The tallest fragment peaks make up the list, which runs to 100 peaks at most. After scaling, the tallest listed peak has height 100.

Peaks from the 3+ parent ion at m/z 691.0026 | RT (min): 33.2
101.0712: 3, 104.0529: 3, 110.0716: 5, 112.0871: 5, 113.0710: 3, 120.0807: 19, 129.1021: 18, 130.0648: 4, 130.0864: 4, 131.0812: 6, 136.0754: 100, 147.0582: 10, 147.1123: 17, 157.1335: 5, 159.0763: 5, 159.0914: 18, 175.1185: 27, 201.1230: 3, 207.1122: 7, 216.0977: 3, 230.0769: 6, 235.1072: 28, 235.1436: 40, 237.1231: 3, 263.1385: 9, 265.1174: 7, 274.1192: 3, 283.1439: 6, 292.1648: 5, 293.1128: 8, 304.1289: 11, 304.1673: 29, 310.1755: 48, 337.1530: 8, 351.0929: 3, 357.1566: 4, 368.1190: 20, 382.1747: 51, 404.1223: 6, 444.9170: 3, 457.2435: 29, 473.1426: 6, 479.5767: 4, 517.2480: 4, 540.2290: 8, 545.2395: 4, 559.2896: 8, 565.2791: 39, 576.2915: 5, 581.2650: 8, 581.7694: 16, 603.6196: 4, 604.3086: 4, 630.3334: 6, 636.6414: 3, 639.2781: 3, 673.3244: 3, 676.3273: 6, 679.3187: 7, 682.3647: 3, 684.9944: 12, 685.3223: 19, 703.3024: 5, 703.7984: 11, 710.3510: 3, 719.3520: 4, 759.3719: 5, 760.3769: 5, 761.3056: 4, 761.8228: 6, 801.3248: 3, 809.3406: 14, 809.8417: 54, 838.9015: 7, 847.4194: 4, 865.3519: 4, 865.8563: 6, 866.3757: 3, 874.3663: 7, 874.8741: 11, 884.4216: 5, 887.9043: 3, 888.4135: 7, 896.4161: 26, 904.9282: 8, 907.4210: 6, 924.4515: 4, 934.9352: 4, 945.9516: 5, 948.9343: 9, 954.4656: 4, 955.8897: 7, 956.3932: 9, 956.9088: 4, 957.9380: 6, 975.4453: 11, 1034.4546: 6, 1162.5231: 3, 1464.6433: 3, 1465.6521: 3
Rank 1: YVDQERENISTEFRER (almost certain)
PTMs: none
Share of listed intensity explained: 39%
Backbone bonds with an ion: 9 of 15
Protein: Coiled-coil domain-containing protein 39 (CCDC39, Q9UFE4)
Protein positions: 616-631
Observed mass: 2069.986 Da
Fragment annotation:
101.0712	immonium Q
112.0871	immonium R-NH3
120.0807	immonium F
136.0754	immonium Y
175.1185	y1+
235.1436	a2+
263.1385	b2+
304.1673	y2+
565.2791	y13+++
576.2915	y9++
603.6196	y14+++
636.6414	y15+++
684.9944	p-H2O+++
685.3223	p-NH3+++
710.3510	y11-NH3++
719.3520	y5-NH3+
838.9015	y13-NH3++
847.4194	y13++
884.4216	b14++
896.4161	y14-NH3++
904.9282	y14++
907.4210	y7-NH3+
924.4515	y7+
945.9516	y15-NH3++
948.9343	b15++
954.4656	y15++
1034.4546	b8+
1464.6433	b12+
1465.6521	b12+ isotope

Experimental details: The sample was obtained from Homo sapiens. Conditions of this sample: material: ejaculated spermatozoa. Proteolysis: trypsin. Ions fragmented via HCD.